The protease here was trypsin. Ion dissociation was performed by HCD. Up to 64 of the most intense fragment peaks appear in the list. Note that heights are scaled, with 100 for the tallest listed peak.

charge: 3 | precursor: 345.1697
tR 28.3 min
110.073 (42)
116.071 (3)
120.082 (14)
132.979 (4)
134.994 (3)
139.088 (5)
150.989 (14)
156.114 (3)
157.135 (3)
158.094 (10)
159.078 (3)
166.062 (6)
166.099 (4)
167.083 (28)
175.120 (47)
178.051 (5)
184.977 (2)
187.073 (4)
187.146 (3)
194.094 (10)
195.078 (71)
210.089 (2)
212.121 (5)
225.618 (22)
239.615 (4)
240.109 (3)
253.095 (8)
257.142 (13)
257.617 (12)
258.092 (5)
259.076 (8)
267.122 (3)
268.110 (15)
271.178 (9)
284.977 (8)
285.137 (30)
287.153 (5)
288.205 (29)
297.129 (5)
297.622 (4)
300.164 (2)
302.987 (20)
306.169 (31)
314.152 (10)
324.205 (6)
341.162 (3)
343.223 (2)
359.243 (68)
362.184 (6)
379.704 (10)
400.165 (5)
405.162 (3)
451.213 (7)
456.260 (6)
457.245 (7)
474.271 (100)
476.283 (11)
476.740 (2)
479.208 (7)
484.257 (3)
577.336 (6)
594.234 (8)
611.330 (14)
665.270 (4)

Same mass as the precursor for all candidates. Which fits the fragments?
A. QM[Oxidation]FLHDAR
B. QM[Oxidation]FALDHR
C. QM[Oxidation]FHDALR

QM[Oxidation]FHDALR, option C. Compare the matched b and y ions: 4 for A, 4 for B and 7 for C.

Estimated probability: 99%
Peak identities: 110.073 = immonium H; 120.082 = immonium F; 158.094 = y1-NH3; 159.078 = internal DA-CO; 175.120 = y1; 187.073 = internal DA; 253.095 = internal HD; 257.142 = internal FH-CO; 258.092 = b2-H2O; 259.076 = b2-NH3; 271.178 = y2-NH3; 285.137 = internal FH; 288.205 = y2; 306.169 = y5++; 359.243 = y3; 379.704 = y6++; 400.165 = internal FHD; 405.162 = b3-H2O; 456.260 = y4-H2O; 457.245 = y4-NH3; 474.271 = y4; 611.330 = y5